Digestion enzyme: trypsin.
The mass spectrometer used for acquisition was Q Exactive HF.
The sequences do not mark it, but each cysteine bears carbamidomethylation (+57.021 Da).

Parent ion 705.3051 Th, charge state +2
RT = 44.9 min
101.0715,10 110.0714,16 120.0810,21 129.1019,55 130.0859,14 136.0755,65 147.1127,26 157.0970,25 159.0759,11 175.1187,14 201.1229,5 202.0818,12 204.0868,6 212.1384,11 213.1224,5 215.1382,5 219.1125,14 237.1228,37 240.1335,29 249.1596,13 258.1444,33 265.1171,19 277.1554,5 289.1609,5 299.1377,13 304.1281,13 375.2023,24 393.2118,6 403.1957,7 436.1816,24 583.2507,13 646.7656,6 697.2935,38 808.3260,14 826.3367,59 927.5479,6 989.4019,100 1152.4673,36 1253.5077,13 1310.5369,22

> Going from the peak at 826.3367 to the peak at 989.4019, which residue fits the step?
Taking the difference yields 163.0652, in agreement with tyrosine (Y), residue mass 163.0633.

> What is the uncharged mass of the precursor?
Applying (m/z − 1.00728) × 2 yields 1408.596 Da.

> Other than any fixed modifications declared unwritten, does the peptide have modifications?
The answer is no.

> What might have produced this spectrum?
1. VGTYYENFCEK, high

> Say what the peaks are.
120.0810 -> immonium F, 129.1019 -> a2, 130.0859 -> y1-NH3, 136.0755 -> immonium Y, 147.1127 -> y1, 157.0970 -> b2, 159.0759 -> internal GT, 237.1228 -> internal TY-CO, 240.1335 -> b3-H2O, 258.1444 -> b3, 265.1171 -> internal TY, 403.1957 -> b4-H2O, 436.1816 -> y3, 583.2507 -> y4, 646.7656 -> y10-H2O²⁺, 697.2935 -> y5, 808.3260 -> y6-H2O, 826.3367 -> y6, 989.4019 -> y7, 1152.4673 -> y8, 1253.5077 -> y9, 1310.5369 -> y10